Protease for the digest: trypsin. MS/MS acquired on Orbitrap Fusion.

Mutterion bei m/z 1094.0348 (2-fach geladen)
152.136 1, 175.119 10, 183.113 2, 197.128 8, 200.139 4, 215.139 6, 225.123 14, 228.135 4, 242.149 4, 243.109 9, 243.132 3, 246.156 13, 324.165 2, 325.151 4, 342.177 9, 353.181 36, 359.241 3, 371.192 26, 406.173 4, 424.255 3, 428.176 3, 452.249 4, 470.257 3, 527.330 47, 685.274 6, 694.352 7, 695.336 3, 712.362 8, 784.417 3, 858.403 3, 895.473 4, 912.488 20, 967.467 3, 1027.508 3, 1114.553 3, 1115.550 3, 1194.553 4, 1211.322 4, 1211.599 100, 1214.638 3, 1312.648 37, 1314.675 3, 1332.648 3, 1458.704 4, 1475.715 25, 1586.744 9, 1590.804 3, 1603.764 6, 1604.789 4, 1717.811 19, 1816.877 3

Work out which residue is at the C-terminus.
Residue: arginine (R).

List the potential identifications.
#1 EIQVNQYTPSDQQEPAIAR	near certain

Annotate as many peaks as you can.
m/z 175.119: y(1)
m/z 200.139: QV-CO internal
m/z 215.139: a(2)
m/z 225.123: b(2)-H2O
m/z 228.135: QV internal
m/z 242.149: IQ internal
m/z 243.109: NQ internal
m/z 243.132: b(2)
m/z 246.156: y(2)
m/z 342.177: QVN internal
m/z 353.181: b(3)-H2O
m/z 359.241: y(3)
m/z 371.192: b(3)
m/z 406.173: NQY internal
m/z 428.176: PSDQ internal
m/z 452.249: b(4)-H2O
m/z 470.257: b(4)
m/z 527.330: y(5)
m/z 685.274: PSDQQE internal
m/z 694.352: b(6)-H2O
m/z 695.336: b(6)-NH3
m/z 712.362: b(6)
m/z 858.403: b(7)-NH3
m/z 895.473: y(8)-NH3
m/z 912.488: y(8)
m/z 1027.508: y(9)
m/z 1114.553: y(10)
m/z 1115.550: y(10)+i
m/z 1211.599: y(11)
m/z 1312.648: y(12)
m/z 1475.715: y(13)
m/z 1586.744: y(14)-NH3
m/z 1603.764: y(14)
m/z 1717.811: y(15)
m/z 1816.877: y(16)

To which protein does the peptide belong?
Type I secretion target repeat protein (SPO0362, Q5LXE6, Ruegeria pomeroyi), residues 222 to 240.

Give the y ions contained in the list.
y1, y2, y3, y5, y8, y9, y10, y11, y12, y13, y14, y15 and y16.

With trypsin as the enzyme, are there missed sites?
There are none.